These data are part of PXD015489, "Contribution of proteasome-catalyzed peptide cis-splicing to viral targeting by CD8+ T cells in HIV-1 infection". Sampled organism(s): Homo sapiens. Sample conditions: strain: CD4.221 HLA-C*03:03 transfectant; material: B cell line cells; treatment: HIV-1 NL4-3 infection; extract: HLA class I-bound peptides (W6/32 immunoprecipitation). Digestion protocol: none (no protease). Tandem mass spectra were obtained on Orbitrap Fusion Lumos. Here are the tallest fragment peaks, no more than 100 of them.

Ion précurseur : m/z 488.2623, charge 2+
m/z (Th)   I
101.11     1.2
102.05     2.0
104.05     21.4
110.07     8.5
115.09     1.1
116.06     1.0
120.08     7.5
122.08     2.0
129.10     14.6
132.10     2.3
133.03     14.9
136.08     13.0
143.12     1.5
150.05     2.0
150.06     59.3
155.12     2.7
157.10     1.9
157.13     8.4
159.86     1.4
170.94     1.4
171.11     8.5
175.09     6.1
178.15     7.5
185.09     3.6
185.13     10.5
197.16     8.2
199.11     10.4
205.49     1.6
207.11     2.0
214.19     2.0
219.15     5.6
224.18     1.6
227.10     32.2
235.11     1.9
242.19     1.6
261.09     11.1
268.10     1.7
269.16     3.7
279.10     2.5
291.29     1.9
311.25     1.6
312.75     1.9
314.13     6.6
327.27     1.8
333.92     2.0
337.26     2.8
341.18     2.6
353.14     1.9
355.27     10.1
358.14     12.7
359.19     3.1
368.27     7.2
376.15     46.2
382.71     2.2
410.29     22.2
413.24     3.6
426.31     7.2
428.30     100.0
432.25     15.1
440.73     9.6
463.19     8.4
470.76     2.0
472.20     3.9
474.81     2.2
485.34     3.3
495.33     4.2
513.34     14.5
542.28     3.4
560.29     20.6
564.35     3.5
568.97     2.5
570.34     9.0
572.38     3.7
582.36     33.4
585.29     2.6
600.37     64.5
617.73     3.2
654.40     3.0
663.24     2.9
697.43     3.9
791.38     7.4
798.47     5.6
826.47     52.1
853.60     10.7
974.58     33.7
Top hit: KIIASSPEM (confident, 99%)
Monoisotopic mass: 974.5107 Da
Share of listed intensity explained: 53%
Cleavages seen: 7 of 8
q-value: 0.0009
Protein match: Pyrroline-5-carboxylate reductase 2 (PYCR2, Q96C36)
Location: 29-37
Measured neutral mass: 974.510 Da
Peak assignments: {"101.11": "a1", "102.05": "immonium E", "104.05": "immonium M", "150.06": "y1", "157.10": "int. SP-CO", "157.13": "int. IA-CO", "185.09": "int. SP", "185.13": "int. IA", "199.11": "int. PE-CO", "214.19": "a2", "224.18": "b2-H2O", "227.10": "int. PE", "242.19": "b2", "261.09": "y2-H2O", "279.10": "y2", "314.13": "int. SPE", "327.27": "a3", "337.26": "b3-H2O", "355.27": "b3", "358.14": "y3-H2O", "359.19": "int. IASS", "376.15": "y3", "426.31": "b4", "463.19": "y4", "485.34": "a5", "495.33": "b5-H2O", "513.34": "b5", "572.38": "a6", "582.36": "b6-H2O", "600.37": "b6", "697.43": "b7", "798.47": "a8", "826.47": "b8"}